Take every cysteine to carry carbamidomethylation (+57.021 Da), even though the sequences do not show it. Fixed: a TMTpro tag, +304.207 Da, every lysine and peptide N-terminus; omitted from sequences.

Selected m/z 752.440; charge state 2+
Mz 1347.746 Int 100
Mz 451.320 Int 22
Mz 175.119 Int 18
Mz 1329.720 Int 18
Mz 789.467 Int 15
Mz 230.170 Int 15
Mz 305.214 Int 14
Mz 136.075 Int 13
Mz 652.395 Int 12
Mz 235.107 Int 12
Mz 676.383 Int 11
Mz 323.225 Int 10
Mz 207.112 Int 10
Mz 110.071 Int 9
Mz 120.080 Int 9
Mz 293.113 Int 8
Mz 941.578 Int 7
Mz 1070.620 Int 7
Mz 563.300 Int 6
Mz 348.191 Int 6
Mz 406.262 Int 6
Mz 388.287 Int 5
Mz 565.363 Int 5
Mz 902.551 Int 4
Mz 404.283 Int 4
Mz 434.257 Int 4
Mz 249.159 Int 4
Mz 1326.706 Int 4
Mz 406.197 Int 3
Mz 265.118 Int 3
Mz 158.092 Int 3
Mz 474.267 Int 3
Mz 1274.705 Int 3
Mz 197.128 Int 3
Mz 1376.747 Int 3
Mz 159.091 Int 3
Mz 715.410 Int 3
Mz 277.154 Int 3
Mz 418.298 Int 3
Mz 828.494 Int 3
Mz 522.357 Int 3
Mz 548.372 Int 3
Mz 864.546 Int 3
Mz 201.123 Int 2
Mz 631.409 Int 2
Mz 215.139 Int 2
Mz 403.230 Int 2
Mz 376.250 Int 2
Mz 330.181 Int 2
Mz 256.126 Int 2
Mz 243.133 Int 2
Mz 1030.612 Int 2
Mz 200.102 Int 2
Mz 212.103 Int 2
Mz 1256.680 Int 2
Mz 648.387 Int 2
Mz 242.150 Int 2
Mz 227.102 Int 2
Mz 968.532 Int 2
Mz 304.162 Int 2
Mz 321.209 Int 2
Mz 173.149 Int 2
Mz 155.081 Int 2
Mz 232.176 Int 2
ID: EELLIQAVER (prob. 99%)
Elemental formula: C60[13C]7H115N15[15N]2O21 | Theoretical neutral mass: 1502.8629 Da | Intensity explained: 25% | Cleavages seen: 9 of 9 | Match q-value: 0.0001 | Taxon: Mus musculus | Observed mass: 1502.865 Da
Peak identities: y1-NH3 (158.092), y1 (175.119), y2 (304.162), tag ion (305.214), y3 (403.230), a1 (406.262), b1 (434.257), y4 (474.267), b2 (563.300), a3 (648.387), b3 (676.383), y6 (715.410), b4 (789.467), y7 (828.494), b5 (902.551), y8 (941.578), b6 (1030.612), y9 (1070.620)

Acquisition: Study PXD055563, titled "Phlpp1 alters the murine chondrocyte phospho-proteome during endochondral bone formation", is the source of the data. The sample comes from Mus musculus. Sample conditions: material: chondrocytes; extract: total protein (unenriched); fraction: 08. Proteins were proteolysed with trypsin. Data acquired on Orbitrap Fusion Lumos.